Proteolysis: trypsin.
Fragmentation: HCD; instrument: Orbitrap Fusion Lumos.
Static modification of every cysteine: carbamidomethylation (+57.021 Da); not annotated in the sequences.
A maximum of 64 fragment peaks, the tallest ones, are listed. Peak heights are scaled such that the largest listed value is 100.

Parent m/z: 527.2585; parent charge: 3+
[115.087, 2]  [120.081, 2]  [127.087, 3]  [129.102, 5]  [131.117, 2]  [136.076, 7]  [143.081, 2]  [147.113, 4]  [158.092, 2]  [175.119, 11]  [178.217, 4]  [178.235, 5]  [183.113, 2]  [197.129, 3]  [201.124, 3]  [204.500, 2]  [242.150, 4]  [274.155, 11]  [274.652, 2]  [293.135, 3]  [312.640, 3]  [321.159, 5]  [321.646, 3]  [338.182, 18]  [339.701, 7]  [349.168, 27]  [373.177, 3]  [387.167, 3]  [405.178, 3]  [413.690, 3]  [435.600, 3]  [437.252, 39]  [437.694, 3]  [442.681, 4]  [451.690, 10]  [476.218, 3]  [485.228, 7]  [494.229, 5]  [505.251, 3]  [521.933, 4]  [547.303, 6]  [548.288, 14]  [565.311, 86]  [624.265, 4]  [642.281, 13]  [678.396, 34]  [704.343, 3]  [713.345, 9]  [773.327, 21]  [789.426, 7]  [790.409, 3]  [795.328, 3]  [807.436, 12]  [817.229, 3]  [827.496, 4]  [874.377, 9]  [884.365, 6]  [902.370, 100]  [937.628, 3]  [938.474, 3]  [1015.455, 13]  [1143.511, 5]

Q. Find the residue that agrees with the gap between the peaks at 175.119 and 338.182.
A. It works out to 163.063, which fits tyrosine (Y) (residue mass 163.063).

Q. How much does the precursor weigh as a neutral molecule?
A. Take the m/z, subtract 1.00728, multiply what remains by 3, and you get 1578.754 Da.

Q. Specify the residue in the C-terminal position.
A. Arginine, written R.

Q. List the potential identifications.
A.
#1 GPTRDDMEIQVYR (confidence 0.99)

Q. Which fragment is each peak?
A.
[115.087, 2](unassigned)  [120.081, 2](unassigned)  [127.087, 3](a2)  [129.102, 5](unassigned)  [131.117, 2](unassigned)  [136.076, 7](imm Y)  [143.081, 2](unassigned)  [147.113, 4](unassigned)  [158.092, 2](y1-NH3)  [175.119, 11](y1)  [178.217, 4](unassigned)  [178.235, 5](unassigned)  [183.113, 2](unassigned)  [197.129, 3](unassigned)  [201.124, 3](unassigned)  [204.500, 2](unassigned)  [242.150, 4](int(IQ))  [274.155, 11](unassigned)  [274.652, 2](unassigned)  [293.135, 3](unassigned)  [312.640, 3](b6-H2O²⁺)  [321.159, 5](y2-NH3)  [321.646, 3](b6²⁺)  [338.182, 18](y2)  [339.701, 7](y5²⁺)  [349.168, 27](unassigned)  [373.177, 3](unassigned)  [387.167, 3](b7²⁺)  [405.178, 3](unassigned)  [413.690, 3](unassigned)  [435.600, 3](unassigned)  [437.252, 39](y3)  [437.694, 3](unassigned)  [442.681, 4](b8-H2O²⁺)  [451.690, 10](b8²⁺)  [476.218, 3](unassigned)  [485.228, 7](unassigned)  [494.229, 5](unassigned)  [505.251, 3](unassigned)  [521.933, 4](unassigned)  [547.303, 6](y4-H2O)  [548.288, 14](y4-NH3)  [565.311, 86](y4)  [624.265, 4](unassigned)  [642.281, 13](b6)  [678.396, 34](y5)  [704.343, 3](y11-H2O²⁺)  [713.345, 9](y11²⁺)  [773.327, 21](b7)  [789.426, 7](y6-H2O)  [790.409, 3](y6-NH3)  [795.328, 3](unassigned)  [807.436, 12](y6)  [817.229, 3](unassigned)  [827.496, 4](unassigned)  [874.377, 9](a8)  [884.365, 6](b8-H2O)  [902.370, 100](b8)  [937.628, 3](unassigned)  [938.474, 3](y7)  [1015.455, 13](b9)  [1143.511, 5](b10)

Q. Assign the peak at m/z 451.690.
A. m/z: 451.690 | Ion: b8²⁺ | Description: the first 8 residues (GPTRDDME), charge 2+

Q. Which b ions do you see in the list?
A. b6, b7, b8, b9 and b10.

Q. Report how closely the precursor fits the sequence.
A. Using the theoretical m/z of 527.2560, one obtains an error of +4.8 ppm.

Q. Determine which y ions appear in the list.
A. y1, y2, y3, y4, y5, y6, y7 and y11.